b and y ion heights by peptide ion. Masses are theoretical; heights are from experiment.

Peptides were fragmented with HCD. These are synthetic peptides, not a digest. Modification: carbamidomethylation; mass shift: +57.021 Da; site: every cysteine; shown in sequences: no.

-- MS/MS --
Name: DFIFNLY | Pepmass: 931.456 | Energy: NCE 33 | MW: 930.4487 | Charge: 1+
       MZ    height       ion
   182.08        20       y1+
   263.10       999       b2+
   295.17       120       y2+
   376.19       679       b3+
   523.26       100       b4+
   556.28        10       y4+
   637.30        70       b5+
   750.38       140       b6+

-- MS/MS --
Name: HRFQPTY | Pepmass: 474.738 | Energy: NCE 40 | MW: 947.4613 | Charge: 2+
       MZ    height       ion
   182.08       170       y1+
   283.13       150       y2+
   285.15       689      b4++
   294.17       380       b2+
   333.68       100      b5++
   380.18        70       y3+
   384.20        30      b6++
   441.24       260       b3+
   569.29       999       b4+
   767.39        20       b6+
   811.41        50       y6+

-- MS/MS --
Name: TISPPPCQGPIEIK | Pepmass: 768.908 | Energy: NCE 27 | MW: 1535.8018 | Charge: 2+
       MZ    height       ion
   147.11        20       y1+
   215.14        60       b2+
   260.20        40       y2+
   302.17        40       b3+
   389.24        10       y3+
   521.27        40      y9++
   569.80       280     y10++
   618.33       999     y11++
   656.40        20       y6+
   661.84       270     y12++
  1041.54        60       y9+
  1138.59       120      y10+
  1235.65        70      y11+
  1322.68        50      y12+

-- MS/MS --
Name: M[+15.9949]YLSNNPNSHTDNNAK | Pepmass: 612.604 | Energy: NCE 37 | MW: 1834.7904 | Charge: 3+
       MZ    height       ion
   147.11       463       y1+
   218.15       366       y2+
   311.11       779       b2+
   332.19       463       y3+
   400.19       195      y7++
   424.19       658       b3+
   443.70        73      y8++
   446.24       439       y4+
   500.73       146      y9++
   511.22        49       b4+
   549.25       999     y10++
   561.26       439       y5+
   606.27       219     y11++
   625.27        49       b5+
   662.31       731       y6+
   706.81       292     y13++
   763.35        97     y14++
   799.37       487       y7+
   886.40       536       y8+
  1000.44       219       y9+
  1097.50       828      y10+
  1211.54        73      y11+
  1325.58        49      y12+

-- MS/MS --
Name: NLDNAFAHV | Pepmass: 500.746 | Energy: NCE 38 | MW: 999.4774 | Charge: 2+
       MZ    height       ion
   118.09        10       y1+
   228.13        50       b2+
   255.15       999       y2+
   326.18       150       y3+
   343.16        20       b3+
   473.25        60       y4+
   544.29        30       y5+
   658.33        40       y6+
   773.36        60       y7+

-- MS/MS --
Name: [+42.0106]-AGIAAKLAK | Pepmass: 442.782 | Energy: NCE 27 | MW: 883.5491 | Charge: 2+
       MZ    height       ion
   147.11       110       y1+
   171.08        40       b2+
   218.15        70       y2+
   284.16       300       b3+
   301.21       100      y6++
   331.23        70       y3+
   355.20       130       b4+
   357.75       130      y7++
   386.26       450      y8++
   426.23        40       b5+
   459.33        70       y4+
   530.37       240       y5+
   601.40       999       y6+
   667.41        60       b7+
   714.49        30       y7+
   738.45        70       b8+
   771.51       150       y8+